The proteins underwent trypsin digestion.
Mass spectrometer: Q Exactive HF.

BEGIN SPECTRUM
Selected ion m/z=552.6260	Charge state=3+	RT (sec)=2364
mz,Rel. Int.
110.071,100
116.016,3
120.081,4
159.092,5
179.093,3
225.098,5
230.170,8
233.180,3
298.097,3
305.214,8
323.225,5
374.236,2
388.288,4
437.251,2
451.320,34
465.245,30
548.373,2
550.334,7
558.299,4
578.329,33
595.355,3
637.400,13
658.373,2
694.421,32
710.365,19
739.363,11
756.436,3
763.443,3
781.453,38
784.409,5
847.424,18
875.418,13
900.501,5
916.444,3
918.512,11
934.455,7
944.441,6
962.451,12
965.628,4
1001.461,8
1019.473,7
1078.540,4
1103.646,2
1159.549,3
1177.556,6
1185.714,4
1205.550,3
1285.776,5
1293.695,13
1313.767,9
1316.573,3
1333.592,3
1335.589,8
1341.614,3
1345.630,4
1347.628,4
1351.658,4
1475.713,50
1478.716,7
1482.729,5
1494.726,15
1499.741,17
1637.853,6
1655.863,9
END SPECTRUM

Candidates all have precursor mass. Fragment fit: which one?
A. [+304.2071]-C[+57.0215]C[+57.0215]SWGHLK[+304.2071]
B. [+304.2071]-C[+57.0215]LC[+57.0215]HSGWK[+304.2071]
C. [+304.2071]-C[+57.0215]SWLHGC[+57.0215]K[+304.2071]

Answer: B

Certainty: high
Peak assignments: imm. H = 110.071, imm. W = 159.092, internal HS = 225.098, internal C[+57.0215]H = 298.097, whole tag = 305.214, a1 = 437.251, y1 = 451.320, b1 = 465.245, a2 = 550.334, b2 = 578.329, y2 = 637.400, y3 = 694.421, a3 = 710.365, y4-H2O = 763.443, y4 = 781.453, a4 = 847.424, b4 = 875.418, y5-H2O = 900.501, y5 = 918.512, a5 = 934.455, b5-H2O = 944.441, b5 = 962.451, b6-H2O = 1001.461, b6 = 1019.473, y6 = 1078.540, a7 = 1177.556, b7 = 1205.550, prec = 1655.863